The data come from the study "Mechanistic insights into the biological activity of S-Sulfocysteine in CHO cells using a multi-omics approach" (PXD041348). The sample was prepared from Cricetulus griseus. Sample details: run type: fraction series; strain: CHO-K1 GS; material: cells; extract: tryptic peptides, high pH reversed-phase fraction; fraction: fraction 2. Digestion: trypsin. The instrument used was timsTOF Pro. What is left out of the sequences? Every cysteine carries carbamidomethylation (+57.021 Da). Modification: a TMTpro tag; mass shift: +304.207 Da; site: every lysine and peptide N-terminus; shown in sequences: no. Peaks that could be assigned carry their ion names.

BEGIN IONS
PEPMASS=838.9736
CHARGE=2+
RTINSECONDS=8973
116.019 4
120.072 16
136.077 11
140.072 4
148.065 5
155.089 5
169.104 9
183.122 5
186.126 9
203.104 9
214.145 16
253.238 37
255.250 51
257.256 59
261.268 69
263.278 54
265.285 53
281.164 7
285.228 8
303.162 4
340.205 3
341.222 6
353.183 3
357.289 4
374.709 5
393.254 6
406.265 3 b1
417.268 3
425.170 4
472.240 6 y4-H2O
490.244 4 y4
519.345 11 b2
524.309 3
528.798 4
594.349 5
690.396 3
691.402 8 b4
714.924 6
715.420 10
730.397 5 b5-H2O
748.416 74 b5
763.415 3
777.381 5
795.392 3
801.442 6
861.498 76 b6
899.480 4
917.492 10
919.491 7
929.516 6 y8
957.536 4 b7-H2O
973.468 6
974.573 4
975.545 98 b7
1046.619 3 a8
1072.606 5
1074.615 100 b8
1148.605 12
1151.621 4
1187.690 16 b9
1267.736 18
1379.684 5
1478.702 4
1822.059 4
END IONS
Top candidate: TLDGGLNVIQLET
Match probability: 0.99
Elemental formula: C67[13C]7H126N16[15N]2O25
Theoretical neutral mass: 1675.9317 Da
Precursor error: +0.6 ppm
Backbone bonds with an ion: 8 of 12
Organism: Cricetulus griseus
Measured neutral mass: 1675.933 Da
Order taken from the database: D3-G4, Q10-T13